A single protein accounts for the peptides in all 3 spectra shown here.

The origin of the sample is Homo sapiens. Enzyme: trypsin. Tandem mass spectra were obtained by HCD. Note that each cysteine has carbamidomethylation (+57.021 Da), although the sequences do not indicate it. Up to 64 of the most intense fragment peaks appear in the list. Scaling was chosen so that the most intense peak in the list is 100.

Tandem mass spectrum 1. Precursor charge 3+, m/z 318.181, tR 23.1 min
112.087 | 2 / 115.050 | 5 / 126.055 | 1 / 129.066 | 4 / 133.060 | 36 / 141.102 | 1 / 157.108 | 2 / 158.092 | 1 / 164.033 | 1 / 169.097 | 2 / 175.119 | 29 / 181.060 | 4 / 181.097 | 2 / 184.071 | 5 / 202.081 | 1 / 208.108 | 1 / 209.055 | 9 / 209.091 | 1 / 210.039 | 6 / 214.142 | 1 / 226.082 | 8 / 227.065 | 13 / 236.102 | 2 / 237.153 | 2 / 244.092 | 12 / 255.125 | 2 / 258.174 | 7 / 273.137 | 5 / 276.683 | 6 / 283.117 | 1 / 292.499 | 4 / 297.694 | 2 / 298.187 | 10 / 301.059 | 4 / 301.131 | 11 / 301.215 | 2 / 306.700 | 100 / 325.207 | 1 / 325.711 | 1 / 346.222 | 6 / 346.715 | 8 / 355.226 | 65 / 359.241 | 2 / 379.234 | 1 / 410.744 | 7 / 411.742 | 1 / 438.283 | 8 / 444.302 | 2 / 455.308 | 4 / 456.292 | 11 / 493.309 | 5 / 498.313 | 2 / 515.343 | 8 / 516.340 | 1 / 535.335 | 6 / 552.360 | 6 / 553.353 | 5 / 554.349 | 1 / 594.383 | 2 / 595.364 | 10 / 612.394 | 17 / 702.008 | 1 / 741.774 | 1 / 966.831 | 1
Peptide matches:
- DQPPALRR (confidence 99%)
Fragment ions: 306.700 = y5^2 | 355.226 = y6^2 | 175.119 = y1 | 612.394 = y5 | 227.065 = b2-NH3 | 244.092 = b2 | 298.187 = y5-NH3^2 | 595.364 = y5-NH3 | 438.283 = internal PALR | 515.343 = y4 | 346.715 = y6-NH3^2 | 226.082 = b2-H2O | 410.744 = y7-NH3^2 | 258.174 = y4^2 | 535.335 = internal PPALR | 498.313 = y4-NH3 | 157.108 = y1-H2O | 169.097 = internal PA | 112.087 = Imm-R-NH3 | 444.302 = y3 | 237.153 = y6^3 | 379.234 = internal PPAL | 158.092 = y1-NH3 | 141.102 = internal PA-CO | 214.142 = y3-NH3^2

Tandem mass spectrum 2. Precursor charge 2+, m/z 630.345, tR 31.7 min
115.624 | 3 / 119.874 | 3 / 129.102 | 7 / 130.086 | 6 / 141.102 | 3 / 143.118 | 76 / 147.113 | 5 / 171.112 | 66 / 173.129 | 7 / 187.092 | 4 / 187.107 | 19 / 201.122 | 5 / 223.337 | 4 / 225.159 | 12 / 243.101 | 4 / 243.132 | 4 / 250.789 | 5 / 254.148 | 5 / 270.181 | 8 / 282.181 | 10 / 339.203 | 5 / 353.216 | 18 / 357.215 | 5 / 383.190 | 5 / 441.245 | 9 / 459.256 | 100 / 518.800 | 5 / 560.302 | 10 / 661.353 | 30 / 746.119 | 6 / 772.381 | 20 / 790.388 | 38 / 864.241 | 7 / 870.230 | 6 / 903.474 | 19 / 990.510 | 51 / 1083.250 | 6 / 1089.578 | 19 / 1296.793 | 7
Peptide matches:
- AVVSLETTPSQK (confidence 99%)
Fragment ions: 459.256 = y4 | 143.118 = a2 | 171.112 = b2 | 990.510 = y9 | 790.388 = y7 | 661.353 = y6 | 772.381 = y7-H2O | 187.107 = internal VS | 1089.578 = y10 | 903.474 = y8 | 560.302 = y5 | 441.245 = y4-H2O | 270.181 = b3 | 129.102 = y1-H2O | 173.129 = internal SL-CO | 130.086 = y1-NH3 | 339.203 = b4-H2O | 147.113 = y1 | 201.122 = internal SL | 357.215 = b4 | 243.132 = internal LE

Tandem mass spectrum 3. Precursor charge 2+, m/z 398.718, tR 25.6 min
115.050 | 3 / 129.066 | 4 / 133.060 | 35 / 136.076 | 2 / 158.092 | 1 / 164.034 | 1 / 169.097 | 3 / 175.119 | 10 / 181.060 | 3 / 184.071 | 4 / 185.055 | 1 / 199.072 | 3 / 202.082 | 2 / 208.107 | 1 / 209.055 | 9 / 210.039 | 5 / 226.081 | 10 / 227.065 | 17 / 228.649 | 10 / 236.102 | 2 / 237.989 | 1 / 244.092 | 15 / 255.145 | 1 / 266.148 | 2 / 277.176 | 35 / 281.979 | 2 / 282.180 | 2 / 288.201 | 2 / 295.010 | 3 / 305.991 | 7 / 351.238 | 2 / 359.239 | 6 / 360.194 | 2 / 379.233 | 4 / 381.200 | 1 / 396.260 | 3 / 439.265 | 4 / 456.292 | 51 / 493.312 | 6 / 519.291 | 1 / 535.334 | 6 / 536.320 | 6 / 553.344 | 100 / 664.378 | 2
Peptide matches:
- DQPPALR (confidence 99%)
Fragment ions: 553.344 = y5 | 456.292 = y4 | 277.176 = y5^2 | 227.065 = b2-NH3 | 244.092 = b2 | 226.081 = b2-H2O | 228.649 = y4^2 | 175.119 = y1 | 359.239 = y3 | 536.320 = y5-NH3 | 439.265 = y4-NH3 | 379.233 = internal PPAL | 169.097 = internal PA | 266.148 = internal PPA | 282.180 = internal PAL | 664.378 = y6-NH3 | 288.201 = y2 | 158.092 = y1-NH3

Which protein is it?
Phospholipase A and acyltransferase 5 (PLAAT5, Q96KN8).

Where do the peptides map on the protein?
DQPPALR (36-42), DQPPALRR (36-43), AVVSLETTPSQK (93-104).

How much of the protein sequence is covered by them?
The peptides cover 20 of the 279 residues, i.e. 7%.